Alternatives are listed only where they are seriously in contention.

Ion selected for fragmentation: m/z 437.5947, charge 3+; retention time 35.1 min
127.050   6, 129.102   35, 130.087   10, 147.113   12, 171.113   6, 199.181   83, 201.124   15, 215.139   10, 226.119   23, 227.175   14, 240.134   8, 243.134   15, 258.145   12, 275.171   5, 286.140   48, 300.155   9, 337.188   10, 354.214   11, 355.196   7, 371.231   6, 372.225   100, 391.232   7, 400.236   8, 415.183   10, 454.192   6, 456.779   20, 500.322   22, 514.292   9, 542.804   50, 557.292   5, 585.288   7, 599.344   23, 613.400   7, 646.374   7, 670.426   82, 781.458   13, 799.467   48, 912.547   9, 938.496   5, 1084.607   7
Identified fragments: 129.102 y1-H2O | 130.087 y1-NH3 | 147.113 y1 | 171.113 internal LG | 199.181 a2 | 215.139 internal LE-CO | 226.119 internal PQ | 227.175 b2 | 243.134 internal LE | 258.145 y2-NH3 | 275.171 y2 | 286.140 internal LGD | 300.155 internal LEG | 354.214 y3-H2O | 355.196 y3-NH3 | 372.225 y3 | 391.232 y7-H2O^2 | 400.236 y7^2 | 415.183 internal GDLE | 456.779 y8^2 | 500.322 y4 | 514.292 y9^2 | 542.804 y10^2 | 599.344 y11^2 | 613.400 y5 | 670.426 y6 | 781.458 y7-H2O | 799.467 y7 | 912.547 y8 | 1084.607 y10
Possible peptides:
* LLGDLEGLKPQK	high, 99%
Mods: none | Theoretical neutral mass: 1309.7606 Da | Explained intensity: 90% | Source protein: Carboxypeptidase A5 (CPA5, Q8WXQ8) | Residues: 55-66 | Organism: Homo sapiens | Neutral mass: 1309.762 Da | Stretches of unproven order: none

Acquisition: Species: Homo sapiens. The data were collected using HCD fragmentation.